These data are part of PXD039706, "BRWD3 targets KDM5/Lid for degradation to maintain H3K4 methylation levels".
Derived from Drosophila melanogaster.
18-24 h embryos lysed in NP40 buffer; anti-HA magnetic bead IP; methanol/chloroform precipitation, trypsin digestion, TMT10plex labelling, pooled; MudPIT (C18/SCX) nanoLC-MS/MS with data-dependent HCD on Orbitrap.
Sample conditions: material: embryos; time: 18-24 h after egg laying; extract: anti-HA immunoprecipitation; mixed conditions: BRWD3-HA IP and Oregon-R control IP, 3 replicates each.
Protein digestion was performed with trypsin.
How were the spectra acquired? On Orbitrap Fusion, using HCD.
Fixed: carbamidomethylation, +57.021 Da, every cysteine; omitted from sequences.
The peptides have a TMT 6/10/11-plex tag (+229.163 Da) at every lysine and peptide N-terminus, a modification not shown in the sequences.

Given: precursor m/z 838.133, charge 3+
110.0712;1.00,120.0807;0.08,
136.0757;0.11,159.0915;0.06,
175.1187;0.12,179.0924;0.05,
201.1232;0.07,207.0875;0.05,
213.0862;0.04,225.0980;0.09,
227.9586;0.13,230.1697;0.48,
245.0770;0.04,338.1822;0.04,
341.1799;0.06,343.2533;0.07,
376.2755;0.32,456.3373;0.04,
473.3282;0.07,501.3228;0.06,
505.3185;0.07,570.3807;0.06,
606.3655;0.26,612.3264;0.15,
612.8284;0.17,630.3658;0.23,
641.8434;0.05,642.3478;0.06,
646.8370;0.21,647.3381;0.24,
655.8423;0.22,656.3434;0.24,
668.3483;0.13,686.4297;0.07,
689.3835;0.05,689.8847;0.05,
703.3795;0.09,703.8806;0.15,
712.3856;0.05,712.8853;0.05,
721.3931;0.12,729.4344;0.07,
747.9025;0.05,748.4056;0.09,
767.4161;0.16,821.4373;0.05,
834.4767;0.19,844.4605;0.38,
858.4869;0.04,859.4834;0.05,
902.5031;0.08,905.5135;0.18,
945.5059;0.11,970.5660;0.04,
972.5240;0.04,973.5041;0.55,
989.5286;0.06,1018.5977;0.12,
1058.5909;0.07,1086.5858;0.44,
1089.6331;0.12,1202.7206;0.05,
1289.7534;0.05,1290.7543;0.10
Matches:
1. GTLEVDELHSLALALDTEK - 0.99
Mods: only the fixed ones; Formula: C105[13C]8H188N24[15N]2O37; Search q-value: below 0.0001; Protein: Ferritin light chain (Fer2LCH, Q9VA83); Taxon: Drosophila melanogaster; Neutral mass: 2511.377 Da; Order taken from the database: G1-L3
Peak assignments:
imm(H) 110.0712
b7 973.5041
intact tag 230.1697
b8 1086.5858
b6 844.4605
y1 376.2755
y3 606.3655
b10(2+) iso1 656.3434
b10-H2O(2+) iso1 647.3381
b4 630.3658
b10(2+) 655.8423
b10-H2O(2+) 646.8370
y5 834.4767
y6 905.5135
b9(2+) iso1 612.8284
b9(2+) 612.3264
y4 721.3931
y7 1018.5977
y8 1089.6331
a7 945.5059
y4-H2O 703.3795
HS internal 225.0980
SL internal 201.1232
a8 1058.5909
b5 729.4344
y2 505.3185
a3 473.3282
b3 501.3228
y10 1289.7534
b11(2+) iso1 712.8853
HS-H2O internal 207.0875
y9 1202.7206
b11(2+) 712.3856
b12(2+) 747.9025
LHS internal 338.1822
DE internal 245.0770